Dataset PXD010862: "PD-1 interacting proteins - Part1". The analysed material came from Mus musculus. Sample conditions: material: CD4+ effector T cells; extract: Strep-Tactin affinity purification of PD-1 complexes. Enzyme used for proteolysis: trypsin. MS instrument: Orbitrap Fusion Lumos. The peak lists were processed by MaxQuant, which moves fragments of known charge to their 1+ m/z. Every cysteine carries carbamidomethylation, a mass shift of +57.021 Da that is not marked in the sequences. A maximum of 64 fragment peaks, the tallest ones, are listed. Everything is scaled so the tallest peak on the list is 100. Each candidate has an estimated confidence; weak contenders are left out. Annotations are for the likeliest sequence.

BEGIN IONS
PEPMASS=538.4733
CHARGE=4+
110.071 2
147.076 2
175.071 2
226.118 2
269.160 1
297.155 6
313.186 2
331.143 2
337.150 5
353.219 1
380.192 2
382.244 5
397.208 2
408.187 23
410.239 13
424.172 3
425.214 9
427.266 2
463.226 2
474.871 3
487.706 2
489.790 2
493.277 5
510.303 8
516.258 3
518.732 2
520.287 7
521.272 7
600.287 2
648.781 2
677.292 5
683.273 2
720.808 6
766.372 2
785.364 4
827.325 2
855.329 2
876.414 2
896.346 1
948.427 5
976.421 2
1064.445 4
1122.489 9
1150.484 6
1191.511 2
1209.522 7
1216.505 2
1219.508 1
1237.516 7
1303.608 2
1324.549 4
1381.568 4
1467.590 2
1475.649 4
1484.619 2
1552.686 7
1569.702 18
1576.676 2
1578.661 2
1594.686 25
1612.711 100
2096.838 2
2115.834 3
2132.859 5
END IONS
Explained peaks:
110.071  immonium H
463.226  y5
600.287  y6
648.781  y13 2+
677.292  y14 2+
720.808  y15 2+
785.364  y8
827.325  a9
855.329  b9
948.427  y9
1122.489  y11
1191.511  y12-H2O
1209.522  y12
Hits:
#1 GEQHGS[Formyl]SSGSSSSYGQHGSGSR | 0.10
#2 GEQHGSS[Formyl]SGSSSSYGQHGSGSR | 0.10
#3 GEQHGSSS[Formyl]GSSSSYGQHGSGSR | 0.05